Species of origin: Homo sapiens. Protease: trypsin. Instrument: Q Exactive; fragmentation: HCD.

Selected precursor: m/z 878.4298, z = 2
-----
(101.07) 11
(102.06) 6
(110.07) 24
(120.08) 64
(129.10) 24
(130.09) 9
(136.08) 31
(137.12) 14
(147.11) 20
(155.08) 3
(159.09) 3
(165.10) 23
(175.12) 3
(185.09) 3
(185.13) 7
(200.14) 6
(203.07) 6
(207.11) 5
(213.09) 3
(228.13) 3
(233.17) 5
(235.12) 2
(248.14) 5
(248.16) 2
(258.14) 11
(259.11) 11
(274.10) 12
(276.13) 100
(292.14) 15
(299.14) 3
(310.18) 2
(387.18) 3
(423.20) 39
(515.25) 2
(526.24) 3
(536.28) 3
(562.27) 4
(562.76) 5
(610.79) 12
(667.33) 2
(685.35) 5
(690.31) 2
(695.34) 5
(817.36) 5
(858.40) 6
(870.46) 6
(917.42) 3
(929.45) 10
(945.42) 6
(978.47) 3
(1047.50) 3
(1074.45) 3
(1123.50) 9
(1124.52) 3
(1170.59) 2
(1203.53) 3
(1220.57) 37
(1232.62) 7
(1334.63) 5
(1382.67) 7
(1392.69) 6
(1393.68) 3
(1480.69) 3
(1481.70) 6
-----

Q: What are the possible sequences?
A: {"FQFLPH[Carbamidomethyl]AYYQQEK": "fairly high, 90%"}

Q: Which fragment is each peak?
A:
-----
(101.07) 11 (immonium Q)
(102.06) 6 (immonium E)
(110.07) 24 (immonium H)
(120.08) 64 (immonium F)
(129.10) 24 (y1-H2O)
(130.09) 9 (y1-NH3)
(136.08) 31 (immonium Y)
(137.12) 14 (?)
(147.11) 20 (y1)
(155.08) 3 (?)
(159.09) 3 (?)
(165.10) 23 (?)
(175.12) 3 (?)
(185.09) 3 (?)
(185.13) 7 (?)
(200.14) 6 (?)
(203.07) 6 (?)
(207.11) 5 (?)
(213.09) 3 (?)
(228.13) 3 (?)
(233.17) 5 (?)
(235.12) 2 (?)
(248.14) 5 (a2)
(248.16) 2 (?)
(258.14) 11 (y2-H2O)
(259.11) 11 (b2-NH3)
(274.10) 12 (?)
(276.13) 100 (b2)
(292.14) 15 (PH[Carbamidomethyl] internal)
(299.14) 3 (?)
(310.18) 2 (?)
(387.18) 3 (y3-NH3)
(423.20) 39 (b3)
(515.25) 2 (y4-NH3)
(526.24) 3 (PH[Carbamidomethyl]AY internal)
(536.28) 3 (b4)
(562.27) 4 (?)
(562.76) 5 (?)
(610.79) 12 (y9++)
(667.33) 2 (y10++)
(685.35) 5 (?)
(690.31) 2 (?)
(695.34) 5 (y5)
(817.36) 5 (PH[Carbamidomethyl]AYYQ internal)
(858.40) 6 (y6)
(870.46) 6 (?)
(917.42) 3 (?)
(929.45) 10 (y7)
(945.42) 6 (?)
(978.47) 3 (?)
(1047.50) 3 (?)
(1074.45) 3 (?)
(1123.50) 9 (y8)
(1124.52) 3 (?)
(1170.59) 2 (?)
(1203.53) 3 (y9-NH3)
(1220.57) 37 (y9)
(1232.62) 7 (?)
(1334.63) 5 (b10-H2O)
(1382.67) 7 (?)
(1392.69) 6 (?)
(1393.68) 3 (?)
(1480.69) 3 (b11)
(1481.70) 6 (?)
-----

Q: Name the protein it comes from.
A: DNA-directed RNA polymerase I subunit RPA1 (POLR1A, O95602), residues 1319 to 1331.

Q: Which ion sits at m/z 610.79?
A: The peak at m/z 610.79 is y9++: the last 9 residues (PHAYYQQEK), charge 2+.